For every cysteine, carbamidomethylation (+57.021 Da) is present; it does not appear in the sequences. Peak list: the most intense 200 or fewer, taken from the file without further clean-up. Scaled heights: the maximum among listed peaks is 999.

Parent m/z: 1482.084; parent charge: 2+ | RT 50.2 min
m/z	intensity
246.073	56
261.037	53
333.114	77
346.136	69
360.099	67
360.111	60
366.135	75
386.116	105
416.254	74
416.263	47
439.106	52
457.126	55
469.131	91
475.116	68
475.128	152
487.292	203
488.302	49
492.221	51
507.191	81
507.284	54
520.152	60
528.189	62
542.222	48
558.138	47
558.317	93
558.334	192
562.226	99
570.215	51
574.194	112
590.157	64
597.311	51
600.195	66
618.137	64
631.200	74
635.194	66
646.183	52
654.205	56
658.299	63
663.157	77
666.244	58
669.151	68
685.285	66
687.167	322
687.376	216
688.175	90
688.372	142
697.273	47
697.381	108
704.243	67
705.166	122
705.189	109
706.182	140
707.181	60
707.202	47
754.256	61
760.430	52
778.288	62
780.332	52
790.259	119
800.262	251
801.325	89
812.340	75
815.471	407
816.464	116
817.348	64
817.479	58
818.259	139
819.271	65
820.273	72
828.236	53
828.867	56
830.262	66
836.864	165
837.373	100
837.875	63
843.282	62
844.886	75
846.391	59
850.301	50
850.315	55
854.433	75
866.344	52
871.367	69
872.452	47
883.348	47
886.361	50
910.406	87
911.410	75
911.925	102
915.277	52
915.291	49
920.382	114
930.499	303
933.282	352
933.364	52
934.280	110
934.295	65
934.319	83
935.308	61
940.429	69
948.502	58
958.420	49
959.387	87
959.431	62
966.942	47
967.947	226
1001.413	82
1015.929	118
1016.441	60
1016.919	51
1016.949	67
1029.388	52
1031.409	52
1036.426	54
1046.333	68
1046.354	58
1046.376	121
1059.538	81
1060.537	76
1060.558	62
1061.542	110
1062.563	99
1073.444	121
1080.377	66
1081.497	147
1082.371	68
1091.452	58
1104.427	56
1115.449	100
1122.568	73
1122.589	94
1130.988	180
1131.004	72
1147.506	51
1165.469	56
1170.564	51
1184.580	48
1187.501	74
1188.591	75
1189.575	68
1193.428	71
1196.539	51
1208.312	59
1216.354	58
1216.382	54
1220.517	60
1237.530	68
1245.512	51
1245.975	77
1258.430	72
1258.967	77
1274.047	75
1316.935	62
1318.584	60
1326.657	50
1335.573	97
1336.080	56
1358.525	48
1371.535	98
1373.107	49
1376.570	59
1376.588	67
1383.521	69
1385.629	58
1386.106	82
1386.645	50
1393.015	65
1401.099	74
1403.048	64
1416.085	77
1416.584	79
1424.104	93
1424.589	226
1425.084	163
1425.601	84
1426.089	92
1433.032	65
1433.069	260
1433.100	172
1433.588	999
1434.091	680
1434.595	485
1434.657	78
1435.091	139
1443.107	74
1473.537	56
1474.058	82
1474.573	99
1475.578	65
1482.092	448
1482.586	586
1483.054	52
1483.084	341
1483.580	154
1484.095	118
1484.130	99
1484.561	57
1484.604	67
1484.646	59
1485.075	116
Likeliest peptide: DDEDDDIDLFGS[+79.9663]DNEEEDKEAAQLR (confidence 99%)
Monoisotopic mass: 2962.1513 Da; Intensity explained: 25%; Bonds covered: 17 of 24; From protein: Elongation factor 1-delta (EEF1D, P29692); Protein positions: 151-175; Protein's organism: Homo sapiens; Neutral mass: 2962.153 Da; Order not fixed by the main ion series: D2-E3, G11-E15, Q23-R25
Peak labels: 416.254: y3; 487.292: y4; 558.334: y5; 687.376: y6; 815.471: y7; 930.499: y8; 1059.538: y9; 1188.591: y10; 959.387: y16++; 1015.929: y17++; 1073.444: y18++; 1187.501: y20++; 1424.589: y24++; 360.099: b3; 475.128: b4; 590.157: b5; 705.189: b6; 818.259: b7; 933.282: b8; 1046.376: b9; 1193.428: b10; 1170.564: y10-H2O; 836.864: y15-H3PO4++; 910.406: y16-H3PO4++; 966.942: y17-H3PO4++; 1358.525: y23-NH3++; 457.126: b4-H2O; 687.167: b6-H2O; 800.262: b7-H2O; 915.277: b8-H2O; 1433.100: parent-H3PO4++; 1473.537: parent-NH3++; 688.175: b6-H2O iso1; 837.373: y15-H3PO4++ iso1; 837.875: y15-H3PO4++ iso2; 934.280: b8 iso1; 1060.537: y9 iso1; 1425.084: y24++ iso1

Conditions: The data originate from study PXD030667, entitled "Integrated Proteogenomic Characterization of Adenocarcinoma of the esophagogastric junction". The sample was prepared from Homo sapiens. The proteins had been digested by trypsin. Instrument of acquisition: autoflex.